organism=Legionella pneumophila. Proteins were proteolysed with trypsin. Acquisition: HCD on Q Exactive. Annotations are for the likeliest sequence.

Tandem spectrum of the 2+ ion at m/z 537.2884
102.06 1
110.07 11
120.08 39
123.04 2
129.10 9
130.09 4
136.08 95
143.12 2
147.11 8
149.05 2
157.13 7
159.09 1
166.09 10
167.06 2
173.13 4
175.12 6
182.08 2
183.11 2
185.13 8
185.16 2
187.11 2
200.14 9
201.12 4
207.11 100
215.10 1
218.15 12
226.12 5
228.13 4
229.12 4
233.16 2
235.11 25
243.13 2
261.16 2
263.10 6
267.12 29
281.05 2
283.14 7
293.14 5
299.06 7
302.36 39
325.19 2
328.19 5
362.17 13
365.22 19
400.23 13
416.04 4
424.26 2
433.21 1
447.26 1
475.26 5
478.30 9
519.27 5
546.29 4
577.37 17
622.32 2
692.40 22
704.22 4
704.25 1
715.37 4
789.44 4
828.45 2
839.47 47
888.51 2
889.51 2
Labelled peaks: 147.11 y1 | 218.15 y2 | 365.22 y3 | 478.30 y4 | 577.37 y5 | 692.40 y6 | 839.47 y7 | 235.11 b2 | 129.10 y1-H2O | 130.09 y1-NH3 | 200.14 y2-H2O | 201.12 y2-NH3 | 207.11 a2 | 187.11 internal DV-CO | 215.10 internal DV | 233.16 internal LF-CO | 261.16 internal LF | 263.10 internal FD | 328.19 internal DVL | 362.17 internal FDV | 475.26 internal FDVL | 120.08 imm F | 136.08 imm Y
Peptide candidates:
* AYFDVLFAK - very strong
Modifications: none; Chemical formula: C54H76N10O13; Calculated monoisotopic mass: 1072.5593 Da; Precursor error: +2.7 ppm; Explained intensity: 68%; Bonds covered: 7 of 8; Stretches of unproven order: A1-Y2
Likely co-fragmented peptide: NLPQVVMISIDPQR, charge 3, m/z 537.30; its peaks: 175.12 y1 | 228.13 b2 | 325.19 b3 | 400.23 y3 | 715.37 y6 | 828.45 y7